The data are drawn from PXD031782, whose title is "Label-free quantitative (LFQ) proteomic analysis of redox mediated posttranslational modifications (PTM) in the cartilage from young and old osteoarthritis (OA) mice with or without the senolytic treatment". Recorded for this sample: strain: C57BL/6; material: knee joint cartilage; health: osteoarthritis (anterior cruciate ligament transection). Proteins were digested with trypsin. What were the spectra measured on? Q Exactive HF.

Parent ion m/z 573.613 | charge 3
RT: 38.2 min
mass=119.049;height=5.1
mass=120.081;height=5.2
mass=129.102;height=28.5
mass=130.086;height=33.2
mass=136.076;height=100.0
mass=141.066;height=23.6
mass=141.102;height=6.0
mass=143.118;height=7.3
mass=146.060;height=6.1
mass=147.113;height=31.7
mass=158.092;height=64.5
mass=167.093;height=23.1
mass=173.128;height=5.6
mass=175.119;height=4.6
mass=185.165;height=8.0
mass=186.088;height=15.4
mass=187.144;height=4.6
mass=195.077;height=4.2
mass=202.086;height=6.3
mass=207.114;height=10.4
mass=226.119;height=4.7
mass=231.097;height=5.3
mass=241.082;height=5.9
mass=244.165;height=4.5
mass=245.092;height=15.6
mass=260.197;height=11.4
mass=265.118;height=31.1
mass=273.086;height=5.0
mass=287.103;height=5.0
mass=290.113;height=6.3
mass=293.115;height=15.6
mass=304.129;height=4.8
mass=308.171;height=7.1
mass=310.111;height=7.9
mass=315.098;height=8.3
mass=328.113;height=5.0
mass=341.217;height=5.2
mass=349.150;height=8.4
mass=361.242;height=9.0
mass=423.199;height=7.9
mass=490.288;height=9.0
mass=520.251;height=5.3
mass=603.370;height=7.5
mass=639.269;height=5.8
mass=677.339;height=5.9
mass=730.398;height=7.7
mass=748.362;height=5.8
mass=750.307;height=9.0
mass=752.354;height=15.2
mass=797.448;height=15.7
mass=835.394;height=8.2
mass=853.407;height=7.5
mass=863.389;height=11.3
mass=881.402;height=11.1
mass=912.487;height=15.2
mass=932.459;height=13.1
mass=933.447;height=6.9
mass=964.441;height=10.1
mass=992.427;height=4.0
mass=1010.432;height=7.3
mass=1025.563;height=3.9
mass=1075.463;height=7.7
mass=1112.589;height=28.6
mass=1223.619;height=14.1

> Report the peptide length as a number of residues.
The peptide has 14 residues.

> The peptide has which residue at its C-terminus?
Lysine, symbol K.

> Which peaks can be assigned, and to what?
{"129.102": "y(1)-H2O", "130.086": "y(1)-NH3", "136.076": "imm. Y", "147.113": "y(1)", "158.092": "a(2)", "186.088": "b(2)", "231.097": "internal ET", "260.197": "y(2)", "265.118": "internal YE-CO", "293.115": "internal YE", "308.171": "internal H[+57.0215]L", "349.150": "b(3)", "361.242": "y(3)", "423.199": "internal LDH[+57.0215]", "490.288": "y(4)", "603.370": "y(5)", "677.339": "y(11)-NH3 2+", "797.448": "y(6)", "912.487": "y(7)", "1025.563": "y(8)", "1112.589": "y(9)", "1223.619": "y(10)-H2O"}

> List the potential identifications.
NAYEESLDH[+57.0215]LETLK (90%)

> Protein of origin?
Myosin-1 (Myh1, Q5SX40), residues 1493 to 1506.